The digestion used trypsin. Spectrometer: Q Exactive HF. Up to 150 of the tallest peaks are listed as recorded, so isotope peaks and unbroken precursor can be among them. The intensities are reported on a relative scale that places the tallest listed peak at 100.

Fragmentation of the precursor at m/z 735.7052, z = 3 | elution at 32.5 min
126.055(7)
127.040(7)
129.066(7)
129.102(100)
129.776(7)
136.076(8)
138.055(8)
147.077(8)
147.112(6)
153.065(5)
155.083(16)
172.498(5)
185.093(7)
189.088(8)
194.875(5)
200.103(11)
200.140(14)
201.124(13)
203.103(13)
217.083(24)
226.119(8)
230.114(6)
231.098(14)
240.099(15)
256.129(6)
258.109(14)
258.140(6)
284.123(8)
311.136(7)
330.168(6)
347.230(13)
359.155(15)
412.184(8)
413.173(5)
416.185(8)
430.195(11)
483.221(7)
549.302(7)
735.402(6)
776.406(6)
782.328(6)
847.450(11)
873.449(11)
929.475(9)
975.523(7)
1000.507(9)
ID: KGEGKATEQATEQATEQAKLS
Certainty: probable, 90%
Mods: none | Elemental formula: C90H153N27O37 | Precursor mass error: +0.8 ppm | Backbone bonds with an ion: 6 of 20 | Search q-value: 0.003 | Observed mass: 2204.094 Da | Order not fixed by the main ion series: K1-Q9, T11-E12, T15-A18, K19-S21
Fragment assignments: 347.23: y3 | 776.41: y7 | 847.45: y8 | 975.52: y9 | 929.48: b9 | 1000.51: b10 | 201.12: y2-H2O